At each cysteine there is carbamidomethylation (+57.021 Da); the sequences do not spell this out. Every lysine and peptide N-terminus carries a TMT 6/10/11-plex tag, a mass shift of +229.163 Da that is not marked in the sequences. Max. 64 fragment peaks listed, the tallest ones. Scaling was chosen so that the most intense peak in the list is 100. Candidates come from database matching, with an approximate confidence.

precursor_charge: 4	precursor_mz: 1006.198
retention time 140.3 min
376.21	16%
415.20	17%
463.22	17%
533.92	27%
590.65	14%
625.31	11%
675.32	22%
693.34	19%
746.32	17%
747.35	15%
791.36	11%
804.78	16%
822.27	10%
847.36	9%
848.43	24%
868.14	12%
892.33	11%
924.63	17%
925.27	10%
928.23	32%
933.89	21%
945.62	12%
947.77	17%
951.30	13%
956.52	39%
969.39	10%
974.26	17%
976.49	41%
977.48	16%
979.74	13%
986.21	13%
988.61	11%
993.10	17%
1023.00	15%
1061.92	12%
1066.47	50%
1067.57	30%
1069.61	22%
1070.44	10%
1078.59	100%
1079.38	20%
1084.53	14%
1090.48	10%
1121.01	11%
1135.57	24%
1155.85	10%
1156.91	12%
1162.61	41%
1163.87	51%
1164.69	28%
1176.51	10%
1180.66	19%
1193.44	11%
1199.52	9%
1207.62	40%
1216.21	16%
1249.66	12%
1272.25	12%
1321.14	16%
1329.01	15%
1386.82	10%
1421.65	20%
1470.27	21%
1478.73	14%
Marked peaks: 376.21 y1; 463.22 y2; 693.34 y4; 822.27 y5; 969.39 y6; 1066.47 y7; 533.92 y7++; 1180.66 y8; 791.36 y13++; 928.23 y16++; 956.52 y17++; 1078.59 y19++; 1135.57 y20++; 1163.87 y21++; 1207.62 y22++; 1272.25 y23++; 415.20 b2; 675.32 b4; 746.32 b5; 847.36 b6; 976.49 b7; 1162.61 b8; 1249.66 b9; 1084.53 b18++; 1329.01 b23++; 1478.73 b27++; 1069.61 y19-H2O++; 1421.65 b26++ or y26-H2O++; 977.48 b7 M+1; 1067.57 y7 M+1
Candidate sequences:
* GQPYATEWSDDESGNPFGGSETN[Deamidated]GGANPFEDDSK, 90%
PTMs: deamidation on N23
Formula: C166[13C]8H247N41[15N]2O67
From protein: Protein kinase C and casein kinase substrate in neurons protein 1 (PACSIN1, Q9BY11)
Protein positions: 353-386
Protein's organism: Homo sapiens
Precursor neutral mass: 4020.763 Da

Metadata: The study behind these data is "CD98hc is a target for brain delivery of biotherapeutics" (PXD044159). The sample originates from Homo sapiens. Proteolytic enzyme: trypsin. Acquisition details: instrument Orbitrap Fusion, fragmentation CID. MS2 resolution: low (0.5 m/z tolerance).